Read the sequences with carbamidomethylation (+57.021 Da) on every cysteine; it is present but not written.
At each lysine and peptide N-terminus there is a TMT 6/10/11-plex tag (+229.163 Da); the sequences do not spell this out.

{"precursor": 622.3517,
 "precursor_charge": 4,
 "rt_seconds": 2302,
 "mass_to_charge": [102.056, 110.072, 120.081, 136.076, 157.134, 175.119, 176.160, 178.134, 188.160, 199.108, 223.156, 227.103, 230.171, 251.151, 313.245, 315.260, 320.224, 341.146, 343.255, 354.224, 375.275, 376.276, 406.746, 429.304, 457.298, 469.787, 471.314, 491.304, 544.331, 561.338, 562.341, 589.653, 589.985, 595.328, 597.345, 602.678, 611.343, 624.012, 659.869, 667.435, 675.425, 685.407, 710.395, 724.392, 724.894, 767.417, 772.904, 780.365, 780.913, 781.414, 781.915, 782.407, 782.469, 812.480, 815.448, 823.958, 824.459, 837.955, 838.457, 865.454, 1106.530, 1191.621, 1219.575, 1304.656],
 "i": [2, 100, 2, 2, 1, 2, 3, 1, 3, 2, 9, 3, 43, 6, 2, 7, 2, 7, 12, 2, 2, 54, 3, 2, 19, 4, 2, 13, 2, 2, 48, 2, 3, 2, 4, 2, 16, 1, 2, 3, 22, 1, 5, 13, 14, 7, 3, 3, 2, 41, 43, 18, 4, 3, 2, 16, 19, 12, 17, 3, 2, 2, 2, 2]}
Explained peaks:
mz,ion
376.276,y1
491.304,y2
562.341,y3
675.425,y4
812.480,y5
406.746,y5++
343.255,b1
457.298,b2
667.435,b4
782.469,b5
469.787,b6++
611.343,b9++
659.869,b10++
724.392,b11++
781.414,b12++
837.955,b13++
544.331,y3-H2O
772.904,b12-NH3++
315.260,a1
429.304,a2
199.108,EP-CO internal
223.156,LH-CO internal
227.103,EP internal
251.151,LH internal
341.146,PEN internal
102.056,imm E
110.072,imm H
230.171,whole tag
724.894,b11++ M+1
781.915,b12++ M+1
838.457,b13++ M+1
Potential peptides:
1. INPIDRPGEPENLHIADK: 99%
Monoisotopic mass: 2485.3695 Da; Error: +3.3 ppm; Matched intensity: 81%; Bond coverage: 14 of 17; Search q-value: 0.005; Protein match: Titin (Ttn, A2ASS6); Observed mass: 2485.378 Da; Cleavage: one end was not made by the enzyme; Residues whose order the peaks leave open: P3-I4, P7-E9

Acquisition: Species of origin: Mus musculus. Protease used: trypsin. Run on Q Exactive, fragmented with HCD.